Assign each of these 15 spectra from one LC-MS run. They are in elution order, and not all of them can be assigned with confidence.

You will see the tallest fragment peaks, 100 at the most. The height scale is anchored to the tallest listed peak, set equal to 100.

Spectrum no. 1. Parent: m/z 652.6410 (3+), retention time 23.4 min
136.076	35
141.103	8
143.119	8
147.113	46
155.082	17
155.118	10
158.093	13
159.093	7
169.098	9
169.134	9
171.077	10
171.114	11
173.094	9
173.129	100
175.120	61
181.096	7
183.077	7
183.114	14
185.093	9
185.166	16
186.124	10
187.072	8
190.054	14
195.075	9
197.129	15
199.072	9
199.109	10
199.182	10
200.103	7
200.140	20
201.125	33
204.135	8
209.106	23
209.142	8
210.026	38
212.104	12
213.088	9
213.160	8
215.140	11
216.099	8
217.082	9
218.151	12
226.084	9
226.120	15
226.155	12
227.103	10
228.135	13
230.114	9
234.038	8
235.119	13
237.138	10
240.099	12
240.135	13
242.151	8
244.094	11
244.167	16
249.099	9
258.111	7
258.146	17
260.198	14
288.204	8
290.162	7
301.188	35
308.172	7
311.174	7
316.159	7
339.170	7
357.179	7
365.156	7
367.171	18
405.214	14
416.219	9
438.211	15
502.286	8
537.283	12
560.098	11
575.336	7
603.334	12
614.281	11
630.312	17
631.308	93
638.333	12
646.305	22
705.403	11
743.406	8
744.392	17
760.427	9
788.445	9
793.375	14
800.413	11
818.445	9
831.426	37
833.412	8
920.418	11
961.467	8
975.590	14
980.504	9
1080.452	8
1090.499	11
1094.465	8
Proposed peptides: none found

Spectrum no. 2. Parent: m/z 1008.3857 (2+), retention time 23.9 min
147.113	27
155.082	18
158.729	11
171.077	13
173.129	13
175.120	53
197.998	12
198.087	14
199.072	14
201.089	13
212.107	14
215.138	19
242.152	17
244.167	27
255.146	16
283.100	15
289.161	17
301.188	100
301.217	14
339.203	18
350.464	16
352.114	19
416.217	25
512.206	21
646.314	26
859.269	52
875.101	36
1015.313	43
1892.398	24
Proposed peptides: no confident match

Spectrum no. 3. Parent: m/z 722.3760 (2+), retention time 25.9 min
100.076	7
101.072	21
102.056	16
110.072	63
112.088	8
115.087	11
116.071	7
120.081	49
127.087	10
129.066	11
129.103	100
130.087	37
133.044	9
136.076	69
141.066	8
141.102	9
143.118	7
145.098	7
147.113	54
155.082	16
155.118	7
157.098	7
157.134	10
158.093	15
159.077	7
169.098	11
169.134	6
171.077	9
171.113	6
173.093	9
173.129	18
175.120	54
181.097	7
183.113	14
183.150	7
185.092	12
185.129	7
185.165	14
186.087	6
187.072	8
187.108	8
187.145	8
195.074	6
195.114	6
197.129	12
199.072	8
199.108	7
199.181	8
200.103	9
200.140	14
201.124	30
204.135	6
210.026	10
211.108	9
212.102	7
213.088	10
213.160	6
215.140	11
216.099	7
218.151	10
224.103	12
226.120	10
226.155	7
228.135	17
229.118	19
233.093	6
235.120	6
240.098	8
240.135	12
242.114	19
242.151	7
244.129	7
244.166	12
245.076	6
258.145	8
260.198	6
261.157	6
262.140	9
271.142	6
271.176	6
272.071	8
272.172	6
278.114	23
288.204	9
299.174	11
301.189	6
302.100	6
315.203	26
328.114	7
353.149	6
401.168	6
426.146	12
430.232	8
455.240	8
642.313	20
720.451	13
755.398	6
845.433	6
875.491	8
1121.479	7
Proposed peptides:
#1 ATSISTQLPDDPAK | 90%
Annotated peaks:
129.103  y1-H2O
147.113  y1
130.087  y1-NH3
201.124  y2-NH3
315.203  y3
101.072  immonium Q
642.313  y6
242.114  b3-H2O
155.082  b2-H2O
200.140  y2-H2O
218.151  y2
173.093  b2
430.232  y4
145.098  a2
755.398  y7

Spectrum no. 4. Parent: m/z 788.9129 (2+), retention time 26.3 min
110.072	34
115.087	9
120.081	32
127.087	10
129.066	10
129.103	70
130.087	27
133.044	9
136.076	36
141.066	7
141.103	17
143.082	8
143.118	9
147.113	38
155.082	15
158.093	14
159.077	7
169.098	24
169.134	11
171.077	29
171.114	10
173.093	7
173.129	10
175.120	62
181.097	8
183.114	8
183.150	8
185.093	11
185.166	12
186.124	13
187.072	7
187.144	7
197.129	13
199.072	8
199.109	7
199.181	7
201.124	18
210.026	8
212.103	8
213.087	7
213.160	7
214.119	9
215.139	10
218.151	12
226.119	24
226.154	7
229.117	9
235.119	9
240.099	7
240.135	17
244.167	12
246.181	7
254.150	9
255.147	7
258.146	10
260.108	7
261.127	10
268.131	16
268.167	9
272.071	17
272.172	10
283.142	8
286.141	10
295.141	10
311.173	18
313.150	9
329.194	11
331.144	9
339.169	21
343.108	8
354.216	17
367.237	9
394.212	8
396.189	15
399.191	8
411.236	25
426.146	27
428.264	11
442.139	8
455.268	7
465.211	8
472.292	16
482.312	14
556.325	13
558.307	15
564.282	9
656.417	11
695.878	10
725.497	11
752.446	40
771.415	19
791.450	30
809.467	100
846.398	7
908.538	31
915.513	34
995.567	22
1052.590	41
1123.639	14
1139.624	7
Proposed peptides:
#1 GPPGESGAAGPSGPIGIR | 65%
#2 none of these | 35%
Annotated peaks:
175.120  y1
1052.590  y12
995.567  y11
155.082  b2
158.093  y1-NH3
127.087  a2
1139.624  y13

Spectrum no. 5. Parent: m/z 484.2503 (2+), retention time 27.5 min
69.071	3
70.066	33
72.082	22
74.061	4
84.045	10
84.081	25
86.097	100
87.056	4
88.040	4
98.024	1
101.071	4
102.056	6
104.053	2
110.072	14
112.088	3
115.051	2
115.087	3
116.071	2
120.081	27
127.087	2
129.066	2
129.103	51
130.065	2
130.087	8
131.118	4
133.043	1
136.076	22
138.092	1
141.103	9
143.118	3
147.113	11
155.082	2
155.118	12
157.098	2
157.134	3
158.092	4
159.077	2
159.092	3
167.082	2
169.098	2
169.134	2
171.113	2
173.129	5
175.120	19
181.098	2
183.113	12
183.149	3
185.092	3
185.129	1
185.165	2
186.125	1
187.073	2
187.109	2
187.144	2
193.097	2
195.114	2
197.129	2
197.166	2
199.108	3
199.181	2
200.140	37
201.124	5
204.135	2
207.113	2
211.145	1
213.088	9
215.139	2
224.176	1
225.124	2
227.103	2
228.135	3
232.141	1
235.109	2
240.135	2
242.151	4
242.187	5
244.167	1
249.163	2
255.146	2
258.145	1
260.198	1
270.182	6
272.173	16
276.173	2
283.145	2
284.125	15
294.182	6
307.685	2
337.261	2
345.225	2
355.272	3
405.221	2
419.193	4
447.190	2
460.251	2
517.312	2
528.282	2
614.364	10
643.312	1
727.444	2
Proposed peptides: unassigned

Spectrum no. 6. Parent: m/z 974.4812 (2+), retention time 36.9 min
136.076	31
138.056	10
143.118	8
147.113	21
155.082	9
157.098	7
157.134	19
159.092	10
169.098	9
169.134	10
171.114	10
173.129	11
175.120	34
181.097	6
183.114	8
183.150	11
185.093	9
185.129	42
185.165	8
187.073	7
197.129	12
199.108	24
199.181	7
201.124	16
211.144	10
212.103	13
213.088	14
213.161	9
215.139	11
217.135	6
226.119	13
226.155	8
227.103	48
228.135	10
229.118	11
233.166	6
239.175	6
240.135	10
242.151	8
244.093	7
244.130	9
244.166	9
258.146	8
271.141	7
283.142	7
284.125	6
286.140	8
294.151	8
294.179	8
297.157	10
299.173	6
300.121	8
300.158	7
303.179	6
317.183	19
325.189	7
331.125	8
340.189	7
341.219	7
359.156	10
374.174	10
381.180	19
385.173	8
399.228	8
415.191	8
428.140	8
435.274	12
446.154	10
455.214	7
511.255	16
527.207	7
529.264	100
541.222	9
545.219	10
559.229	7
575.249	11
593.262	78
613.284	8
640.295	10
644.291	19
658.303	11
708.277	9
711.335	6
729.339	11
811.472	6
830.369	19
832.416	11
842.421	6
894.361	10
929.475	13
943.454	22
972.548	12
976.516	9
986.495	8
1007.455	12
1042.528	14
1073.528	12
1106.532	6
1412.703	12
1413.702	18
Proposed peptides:
#1 IAVGSDADLVIWDPDSM[Oxidation]K | 98%
Annotated peaks:
529.264  y5-CH4SO
593.262  y5
185.129  b2
943.454  y8-CH4SO
147.113  y1
157.134  a2
830.369  y7-CH4SO
381.180  y3
644.291  y6-CH4SO
317.183  y3-CH4SO
1042.528  y9-CH4SO
226.119  internal-VGS-H2O
1007.455  y8
575.249  y5-H2O
729.339  b8
159.092  immonium W
894.361  y7
228.135  internal-AVG
359.156  internal-VGSD
708.277  y6
244.130  internal-VGS
300.121  internal-PDS
331.125  internal-GSDA
294.151  y2
399.228  internal-ADLV
341.219  b4
300.158  internal-ADL
1106.532  y9
842.421  b9
711.335  b8-H2O

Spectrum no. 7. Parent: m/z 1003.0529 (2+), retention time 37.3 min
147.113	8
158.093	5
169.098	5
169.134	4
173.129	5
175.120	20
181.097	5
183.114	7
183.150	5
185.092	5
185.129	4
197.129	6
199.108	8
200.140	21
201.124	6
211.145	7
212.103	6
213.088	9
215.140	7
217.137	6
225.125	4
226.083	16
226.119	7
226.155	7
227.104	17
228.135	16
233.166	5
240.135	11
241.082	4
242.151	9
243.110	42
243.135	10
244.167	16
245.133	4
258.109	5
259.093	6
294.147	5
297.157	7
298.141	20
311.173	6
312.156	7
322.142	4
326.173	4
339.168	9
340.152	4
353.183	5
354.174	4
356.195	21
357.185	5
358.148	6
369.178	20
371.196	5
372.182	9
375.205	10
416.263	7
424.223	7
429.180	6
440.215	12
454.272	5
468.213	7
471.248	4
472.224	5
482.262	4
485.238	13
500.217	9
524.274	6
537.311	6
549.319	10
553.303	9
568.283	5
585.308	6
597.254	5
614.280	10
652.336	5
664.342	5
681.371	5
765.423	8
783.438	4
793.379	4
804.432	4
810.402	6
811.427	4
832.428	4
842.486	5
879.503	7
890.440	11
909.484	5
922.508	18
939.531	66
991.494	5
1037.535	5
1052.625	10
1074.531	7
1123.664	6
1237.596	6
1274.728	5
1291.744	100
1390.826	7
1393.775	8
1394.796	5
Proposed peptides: unidentified
Part of the spectrum fits: NQLEEVPAALPPSLEQLR, charge 2, m/z 1002.55; its peaks: y1 175.120, b2 243.110, b3 356.195, y3 416.263, b4 485.238, b5 614.280, b7 810.402, y8 939.531, y12 1291.744

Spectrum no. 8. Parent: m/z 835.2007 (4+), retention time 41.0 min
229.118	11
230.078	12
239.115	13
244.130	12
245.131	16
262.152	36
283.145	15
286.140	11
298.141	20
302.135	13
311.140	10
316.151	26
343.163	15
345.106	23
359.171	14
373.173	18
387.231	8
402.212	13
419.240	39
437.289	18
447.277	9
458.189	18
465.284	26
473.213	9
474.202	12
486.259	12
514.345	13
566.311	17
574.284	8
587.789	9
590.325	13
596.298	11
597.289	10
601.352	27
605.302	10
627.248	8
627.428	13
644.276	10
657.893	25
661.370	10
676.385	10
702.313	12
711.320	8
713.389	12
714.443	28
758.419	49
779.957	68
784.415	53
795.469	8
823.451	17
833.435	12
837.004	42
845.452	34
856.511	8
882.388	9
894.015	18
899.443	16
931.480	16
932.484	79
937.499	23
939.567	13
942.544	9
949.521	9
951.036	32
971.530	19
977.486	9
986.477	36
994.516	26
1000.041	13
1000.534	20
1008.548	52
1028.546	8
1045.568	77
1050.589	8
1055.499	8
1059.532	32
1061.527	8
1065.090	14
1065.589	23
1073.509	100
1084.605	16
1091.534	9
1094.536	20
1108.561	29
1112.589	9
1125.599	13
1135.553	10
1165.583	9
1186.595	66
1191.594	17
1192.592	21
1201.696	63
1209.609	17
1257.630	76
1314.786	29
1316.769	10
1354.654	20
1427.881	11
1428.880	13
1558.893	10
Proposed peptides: unknown

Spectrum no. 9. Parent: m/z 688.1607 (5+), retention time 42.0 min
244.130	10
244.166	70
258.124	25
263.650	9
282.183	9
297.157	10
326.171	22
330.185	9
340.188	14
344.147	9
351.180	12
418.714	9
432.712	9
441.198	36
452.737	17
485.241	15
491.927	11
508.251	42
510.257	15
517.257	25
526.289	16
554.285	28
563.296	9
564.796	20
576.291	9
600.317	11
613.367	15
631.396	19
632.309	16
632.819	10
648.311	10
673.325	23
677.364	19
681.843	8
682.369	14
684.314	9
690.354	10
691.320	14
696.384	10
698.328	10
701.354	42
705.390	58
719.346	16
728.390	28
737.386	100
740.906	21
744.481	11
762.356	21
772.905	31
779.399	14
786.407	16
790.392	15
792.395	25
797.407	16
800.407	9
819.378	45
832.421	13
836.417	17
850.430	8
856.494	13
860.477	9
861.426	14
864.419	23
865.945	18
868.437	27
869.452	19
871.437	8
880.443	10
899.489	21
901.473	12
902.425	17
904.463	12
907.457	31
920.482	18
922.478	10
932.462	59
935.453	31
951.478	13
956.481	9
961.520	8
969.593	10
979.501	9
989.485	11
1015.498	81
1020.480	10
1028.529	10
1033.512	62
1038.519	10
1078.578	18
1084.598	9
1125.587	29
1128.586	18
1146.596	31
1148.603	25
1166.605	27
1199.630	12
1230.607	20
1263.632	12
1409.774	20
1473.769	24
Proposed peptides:
#1 GPAAAAHDAGITIFSVGVAWAPLDDLKDM[Oxidation]ASKPK | 99%
Annotated peaks:
737.386  y13^2+
1015.498  b12-H2O
244.166  y2
1033.512  b12
932.462  b11
705.390  y13-CH4SO^2+
819.378  b10
508.251  b12-H2O^2+
441.198  internal-PLDD
1146.596  b13
772.905  y14^2+
1148.603  y10
258.124  internal-AW
792.395  y7
517.257  b12^2+
1473.769  y13
326.171  internal-PLD
740.906  y14-CH4SO^2+
762.356  b9
1409.774  y13-CH4SO
564.796  b13-H2O^2+
677.364  y6
920.482  y8
1078.578  b23-H2O^2+
1128.586  b13-H2O
865.945  y15^2+
613.367  y6-CH4SO
691.320  b8
856.494  y8-CH4SO
901.473  y16^2+
904.463  a11
351.180  internal-AAAH
1263.632  y11
1199.630  y11-CH4SO
491.927  y13^3+
244.130  internal-KD
297.157  b4
330.185  y6-H2O^2+
1084.598  y10-CH4SO
282.183  internal-APL
979.501  y18^2+
344.147  internal-LDD
576.291  b7
681.843  b15-H2O^2+
Probably co-isolated: RHPYFYAPELLYYAEK, charge 3, m/z 687.35; its peaks: y4 510.257, b4 554.285, y5 673.325, b5 701.354, y6 786.407, b6 864.419, y7 899.489, b7 935.453, y8 1028.529, y9 1125.587

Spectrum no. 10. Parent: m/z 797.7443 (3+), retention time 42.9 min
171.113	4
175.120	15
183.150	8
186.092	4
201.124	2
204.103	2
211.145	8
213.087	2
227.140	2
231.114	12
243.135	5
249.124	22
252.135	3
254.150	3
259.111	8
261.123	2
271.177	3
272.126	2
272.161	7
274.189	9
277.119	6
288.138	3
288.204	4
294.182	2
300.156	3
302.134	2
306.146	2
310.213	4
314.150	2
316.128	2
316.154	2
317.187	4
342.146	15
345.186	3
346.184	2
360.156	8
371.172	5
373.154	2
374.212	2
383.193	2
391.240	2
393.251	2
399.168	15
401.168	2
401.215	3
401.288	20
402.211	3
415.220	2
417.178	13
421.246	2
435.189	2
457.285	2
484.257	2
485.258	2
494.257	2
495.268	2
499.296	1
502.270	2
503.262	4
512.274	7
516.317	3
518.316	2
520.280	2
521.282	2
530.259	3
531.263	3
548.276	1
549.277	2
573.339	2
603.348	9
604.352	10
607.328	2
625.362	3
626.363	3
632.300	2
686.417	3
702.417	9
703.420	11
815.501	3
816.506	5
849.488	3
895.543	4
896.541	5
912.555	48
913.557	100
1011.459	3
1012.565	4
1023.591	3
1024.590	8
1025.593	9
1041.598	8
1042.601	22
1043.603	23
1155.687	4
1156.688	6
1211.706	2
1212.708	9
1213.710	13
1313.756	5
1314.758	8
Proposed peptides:
#1 VADAHLDTMGPATVYYLALDVR | 90%
Annotated peaks:
175.120  y1
274.189  y2
171.113  b2
1012.565  y8
1011.459  b10
849.488  y7
686.417  y6
573.339  y5
607.328  b6

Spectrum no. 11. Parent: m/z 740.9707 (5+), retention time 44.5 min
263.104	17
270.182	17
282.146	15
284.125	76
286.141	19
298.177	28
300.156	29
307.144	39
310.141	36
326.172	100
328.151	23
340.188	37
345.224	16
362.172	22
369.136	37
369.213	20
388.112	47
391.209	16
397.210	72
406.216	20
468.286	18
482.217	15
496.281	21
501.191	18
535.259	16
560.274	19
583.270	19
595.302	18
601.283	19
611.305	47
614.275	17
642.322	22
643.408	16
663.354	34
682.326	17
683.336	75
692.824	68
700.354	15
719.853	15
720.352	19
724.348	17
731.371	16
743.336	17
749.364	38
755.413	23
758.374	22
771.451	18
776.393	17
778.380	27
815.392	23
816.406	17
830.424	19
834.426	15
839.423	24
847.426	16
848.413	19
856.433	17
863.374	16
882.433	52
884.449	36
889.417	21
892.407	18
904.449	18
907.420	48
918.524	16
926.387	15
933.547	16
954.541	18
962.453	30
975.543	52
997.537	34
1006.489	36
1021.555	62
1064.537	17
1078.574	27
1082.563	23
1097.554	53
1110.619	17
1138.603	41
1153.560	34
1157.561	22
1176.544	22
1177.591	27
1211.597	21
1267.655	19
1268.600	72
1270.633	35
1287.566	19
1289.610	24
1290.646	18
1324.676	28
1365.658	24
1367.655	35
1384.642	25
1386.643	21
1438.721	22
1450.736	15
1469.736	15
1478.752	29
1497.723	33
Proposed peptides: not identified

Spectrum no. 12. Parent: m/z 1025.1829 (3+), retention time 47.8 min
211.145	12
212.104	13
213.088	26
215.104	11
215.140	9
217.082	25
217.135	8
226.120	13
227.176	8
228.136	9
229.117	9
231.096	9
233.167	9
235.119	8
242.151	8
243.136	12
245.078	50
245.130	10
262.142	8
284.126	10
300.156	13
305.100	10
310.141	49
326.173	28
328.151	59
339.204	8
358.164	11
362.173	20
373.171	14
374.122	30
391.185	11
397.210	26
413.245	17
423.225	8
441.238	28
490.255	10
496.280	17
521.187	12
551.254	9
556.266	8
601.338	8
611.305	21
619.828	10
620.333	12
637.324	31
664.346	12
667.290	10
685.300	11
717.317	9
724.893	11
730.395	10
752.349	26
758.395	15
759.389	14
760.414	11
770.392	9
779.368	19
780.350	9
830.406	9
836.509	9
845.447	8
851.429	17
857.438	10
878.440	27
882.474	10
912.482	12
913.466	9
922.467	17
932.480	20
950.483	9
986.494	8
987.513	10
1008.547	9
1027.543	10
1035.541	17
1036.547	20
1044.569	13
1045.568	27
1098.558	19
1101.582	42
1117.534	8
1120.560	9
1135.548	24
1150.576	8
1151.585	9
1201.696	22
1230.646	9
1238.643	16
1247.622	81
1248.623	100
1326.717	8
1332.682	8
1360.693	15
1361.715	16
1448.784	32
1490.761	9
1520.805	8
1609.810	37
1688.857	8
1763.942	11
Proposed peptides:
#1 [Acetyl]-MMSFSGADALLGSPFAPLHGGGSLHYALAR | 90%
Annotated peaks:
1101.582  y11
1448.784  y14
374.122  b3-H2O
611.305  y12-NH3^2+
1238.643  y12
1044.569  y10
521.187  b4-H2O
620.333  y12^2+ iso1
760.414  y15^2+
724.893  y14^2+
1763.942  y17
1027.543  y10-NH3
305.100  b2
619.828  y12^2+
730.395  y6
882.474  y17^2+
1332.682  y27-H2O^2+

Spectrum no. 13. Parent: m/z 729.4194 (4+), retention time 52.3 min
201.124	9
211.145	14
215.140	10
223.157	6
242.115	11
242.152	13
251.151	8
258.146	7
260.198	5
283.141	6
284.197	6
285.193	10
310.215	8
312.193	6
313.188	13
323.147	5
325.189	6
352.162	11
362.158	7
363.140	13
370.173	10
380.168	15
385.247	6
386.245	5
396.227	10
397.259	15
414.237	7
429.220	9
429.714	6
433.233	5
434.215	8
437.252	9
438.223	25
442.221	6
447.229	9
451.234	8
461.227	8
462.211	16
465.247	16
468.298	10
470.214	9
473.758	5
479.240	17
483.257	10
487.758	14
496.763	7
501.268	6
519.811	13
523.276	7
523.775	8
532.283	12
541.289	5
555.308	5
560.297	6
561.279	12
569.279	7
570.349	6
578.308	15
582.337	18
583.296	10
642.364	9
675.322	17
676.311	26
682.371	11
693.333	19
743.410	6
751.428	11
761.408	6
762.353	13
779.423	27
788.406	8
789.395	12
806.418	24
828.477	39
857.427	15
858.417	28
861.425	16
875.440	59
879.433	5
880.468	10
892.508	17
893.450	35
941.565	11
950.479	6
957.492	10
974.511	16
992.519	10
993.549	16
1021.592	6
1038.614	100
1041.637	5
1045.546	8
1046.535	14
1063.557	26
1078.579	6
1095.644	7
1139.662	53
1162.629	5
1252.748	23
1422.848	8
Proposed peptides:
#1 QNHVVDISVAVSTAAGLITPIVFNAHIK | 99%
Annotated peaks:
1038.614  y9
875.440  b8-H2O
1139.662  y10
828.477  y7
893.450  b8
676.311  b6-NH3
1063.557  b10
438.223  b8-H2O^2+
806.418  b7
1252.748  y11
693.333  b6
582.337  y5
675.322  b6-H2O
479.240  b4
974.511  b9-H2O
462.211  b4-NH3
578.308  b5
380.168  b3
397.259  y3
1046.535  b10-NH3
487.758  b9-H2O^2+
211.145  internal-PI
363.140  b3-NH3
519.811  y9^2+
242.152  internal-AGL
313.188  internal-AAGL
789.395  b7-NH3
532.283  b10^2+
561.279  b5-NH3
941.565  y8
468.298  y4
215.140  internal-IT
992.519  b9
201.124  internal-IS
642.364  internal-PIVFNA
470.214  internal-FNAH
447.229  b8^2+
251.151  internal-HI
1422.848  y13
1045.546  b10-H2O
451.234  internal-HVVD
788.406  b7-H2O
310.215  internal-PIV
523.775  b10-NH3^2+
461.227  b4-H2O
523.276  b10-H2O^2+
496.763  b9^2+
362.158  b3-H2O
258.146  internal-SVA
1021.592  y9-NH3
312.193  internal-ITP
560.297  b5-H2O
284.197  internal-GLI
223.157  internal-HI-CO
385.247  internal-GLIT
260.198  y2
1162.629  b11
323.147  internal-NAH

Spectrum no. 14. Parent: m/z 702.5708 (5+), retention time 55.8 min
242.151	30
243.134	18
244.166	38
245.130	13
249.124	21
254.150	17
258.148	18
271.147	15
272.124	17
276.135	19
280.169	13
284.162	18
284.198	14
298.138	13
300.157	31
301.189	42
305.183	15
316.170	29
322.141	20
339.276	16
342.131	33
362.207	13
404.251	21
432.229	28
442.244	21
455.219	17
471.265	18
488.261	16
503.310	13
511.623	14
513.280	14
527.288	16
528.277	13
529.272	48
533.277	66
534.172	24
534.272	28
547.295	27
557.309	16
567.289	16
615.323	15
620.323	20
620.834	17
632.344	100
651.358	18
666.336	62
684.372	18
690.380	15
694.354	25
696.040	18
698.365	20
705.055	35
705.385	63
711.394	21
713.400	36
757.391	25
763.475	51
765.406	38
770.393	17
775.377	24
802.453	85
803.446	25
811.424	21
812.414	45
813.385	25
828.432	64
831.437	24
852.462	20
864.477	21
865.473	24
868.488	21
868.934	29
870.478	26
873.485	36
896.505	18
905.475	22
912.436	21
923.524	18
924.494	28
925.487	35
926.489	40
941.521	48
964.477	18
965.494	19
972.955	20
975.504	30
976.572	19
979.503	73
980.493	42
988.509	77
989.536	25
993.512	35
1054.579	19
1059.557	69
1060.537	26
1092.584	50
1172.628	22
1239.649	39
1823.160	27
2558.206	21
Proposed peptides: not identified

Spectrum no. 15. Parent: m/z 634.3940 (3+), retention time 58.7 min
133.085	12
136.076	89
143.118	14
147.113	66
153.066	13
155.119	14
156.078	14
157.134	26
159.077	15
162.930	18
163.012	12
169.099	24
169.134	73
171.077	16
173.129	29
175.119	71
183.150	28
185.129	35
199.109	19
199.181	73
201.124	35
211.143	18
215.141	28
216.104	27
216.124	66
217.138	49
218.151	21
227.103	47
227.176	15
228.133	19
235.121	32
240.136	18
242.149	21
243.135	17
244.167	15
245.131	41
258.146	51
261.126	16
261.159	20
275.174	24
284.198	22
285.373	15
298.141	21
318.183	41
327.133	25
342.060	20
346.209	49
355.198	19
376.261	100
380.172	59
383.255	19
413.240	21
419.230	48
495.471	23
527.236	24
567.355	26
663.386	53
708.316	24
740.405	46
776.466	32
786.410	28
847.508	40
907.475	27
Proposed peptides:
#1 LIGLTTVVSAVALGFLAQK | 90%
Annotated peaks:
199.181  a2
147.113  y1
663.386  y6
258.146  y2-NH3
346.209  y3
318.183  internal-LGF
847.508  y8
776.466  y7
275.174  y2
284.198  b3
242.149  internal-AVA
227.176  b2

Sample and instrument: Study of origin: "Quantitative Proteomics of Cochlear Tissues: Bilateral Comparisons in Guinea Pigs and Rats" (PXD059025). Organisms in this study: Rattus norvegicus and Cavia porcellus. Whole cochlea protein extraction, SDS-PAGE separation (about 90 µg protein), in-gel trypsin digestion of gel slices; nanoLC (UltiMate 3000) on Q Exactive Orbitrap, data-dependent top-10 MS/MS, label-free. Experimental condition: run type: fraction series; material: cochlea (whole tissue); health: healthy; extract: SDS-PAGE in-gel trypsin digest; fraction: gel slice 4. The enzyme used for digestion was trypsin. MS instrument: Q Exactive | fragmentation: HCD.